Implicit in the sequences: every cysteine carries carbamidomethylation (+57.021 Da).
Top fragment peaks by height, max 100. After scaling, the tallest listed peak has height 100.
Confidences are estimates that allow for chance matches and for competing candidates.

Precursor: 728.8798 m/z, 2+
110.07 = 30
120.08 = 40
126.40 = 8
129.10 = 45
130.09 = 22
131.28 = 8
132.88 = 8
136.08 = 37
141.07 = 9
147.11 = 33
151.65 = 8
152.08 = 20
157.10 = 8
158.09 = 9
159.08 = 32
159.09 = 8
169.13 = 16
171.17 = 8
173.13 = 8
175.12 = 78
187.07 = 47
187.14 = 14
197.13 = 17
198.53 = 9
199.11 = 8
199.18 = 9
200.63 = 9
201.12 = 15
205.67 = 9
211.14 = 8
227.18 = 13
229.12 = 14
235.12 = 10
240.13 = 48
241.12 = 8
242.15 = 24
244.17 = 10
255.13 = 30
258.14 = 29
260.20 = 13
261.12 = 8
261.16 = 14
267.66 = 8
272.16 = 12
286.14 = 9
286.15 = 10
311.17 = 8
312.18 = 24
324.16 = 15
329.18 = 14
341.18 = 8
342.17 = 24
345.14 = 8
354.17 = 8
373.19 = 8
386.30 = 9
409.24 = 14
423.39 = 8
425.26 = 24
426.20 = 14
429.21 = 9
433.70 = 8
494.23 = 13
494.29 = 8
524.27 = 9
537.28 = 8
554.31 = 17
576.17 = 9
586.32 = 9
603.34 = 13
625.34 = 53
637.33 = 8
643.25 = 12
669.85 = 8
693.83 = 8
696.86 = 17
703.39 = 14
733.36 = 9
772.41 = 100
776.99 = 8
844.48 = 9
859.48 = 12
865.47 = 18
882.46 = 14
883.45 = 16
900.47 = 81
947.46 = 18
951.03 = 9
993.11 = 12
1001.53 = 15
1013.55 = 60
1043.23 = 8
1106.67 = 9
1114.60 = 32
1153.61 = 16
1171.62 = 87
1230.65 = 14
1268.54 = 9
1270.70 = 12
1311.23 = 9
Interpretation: GEVGTLQFAELHR
Confidence: secure
Calculated monoisotopic mass: 1455.7470 Da; Mass error: -1.4 ppm; Share of listed intensity explained: 53%; Cleavages seen: 11 of 12; From protein: Platelet-derived growth factor receptor beta (PDGFRB, P09619); Position in protein: 320-332; Taxon: Homo sapiens; Precursor neutral mass: 1455.745 Da
Fragment matches:
- immonium H, 110.07
- immonium F, 120.08
- internal-VG-CO, 129.10
- internal-VG, 157.10
- y1-NH3, 158.09
- a2, 159.08
- y1, 175.12
- b2, 187.07
- internal-EV-CO, 201.12
- internal-EV, 229.12
- internal-LQ, 242.15
- a3, 258.14
- internal-GTL, 272.16
- b3, 286.14
- y2, 312.18
- y3, 425.26
- b5-H2O, 426.20
- y4-NH3, 537.28
- y4, 554.31
- y10++, 586.32
- y5, 625.34
- y6, 772.41
- y7-H2O, 882.46
- y7-NH3, 883.45
- y7, 900.47
- y8, 1013.55
- y9, 1114.60
- y10-H2O, 1153.61
- y10, 1171.62
- y11, 1270.70

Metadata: Material from Homo sapiens was analysed. Experimental condition: clinical group: histologically normal; time: adult; material: testis; extract: SDS-PAGE gel protein fractionation; method: gel fractionation, LTQ Orbitrap Elite; fraction: 07. Fragmentation type: HCD.